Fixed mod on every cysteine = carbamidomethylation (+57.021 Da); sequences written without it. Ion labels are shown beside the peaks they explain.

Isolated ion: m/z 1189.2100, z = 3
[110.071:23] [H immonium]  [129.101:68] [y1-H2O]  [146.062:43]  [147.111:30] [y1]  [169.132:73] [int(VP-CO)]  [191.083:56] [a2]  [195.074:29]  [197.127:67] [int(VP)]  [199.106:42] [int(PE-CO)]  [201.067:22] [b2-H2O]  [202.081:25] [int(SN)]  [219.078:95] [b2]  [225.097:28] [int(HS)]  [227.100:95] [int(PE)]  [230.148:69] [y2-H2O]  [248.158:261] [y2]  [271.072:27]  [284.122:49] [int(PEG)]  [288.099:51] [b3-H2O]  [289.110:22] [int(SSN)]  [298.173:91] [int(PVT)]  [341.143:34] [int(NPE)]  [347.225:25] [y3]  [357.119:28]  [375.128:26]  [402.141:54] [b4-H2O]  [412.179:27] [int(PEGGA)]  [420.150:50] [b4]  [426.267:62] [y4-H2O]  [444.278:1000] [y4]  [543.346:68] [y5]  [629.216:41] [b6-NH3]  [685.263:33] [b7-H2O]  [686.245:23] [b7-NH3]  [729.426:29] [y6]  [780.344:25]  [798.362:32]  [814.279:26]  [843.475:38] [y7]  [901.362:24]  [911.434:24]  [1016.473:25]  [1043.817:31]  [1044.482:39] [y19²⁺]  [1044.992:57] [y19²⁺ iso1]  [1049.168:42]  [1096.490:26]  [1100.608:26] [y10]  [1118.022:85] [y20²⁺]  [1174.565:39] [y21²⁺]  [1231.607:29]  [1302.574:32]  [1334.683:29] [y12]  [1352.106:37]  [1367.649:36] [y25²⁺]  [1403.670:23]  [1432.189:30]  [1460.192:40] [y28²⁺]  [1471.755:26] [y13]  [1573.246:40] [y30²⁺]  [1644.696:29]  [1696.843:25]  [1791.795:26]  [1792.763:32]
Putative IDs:
#1 MSSNPEGGAGSELIFGGYDHSHFSGSLNWVPVTK isolated at M+1 - 90%
Modified residues: none | Molecular formula: C158H230N42O51S | Calculated mass: 3563.6416 Da | Share of listed intensity explained: 82% | Source protein: Cathepsin E (CTSE, P14091) | Position in protein: 219-252 | Neutral mass: 3564.608 Da (M+1 peak)

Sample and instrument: The sample was prepared from Homo sapiens. Ions fragmented via HCD.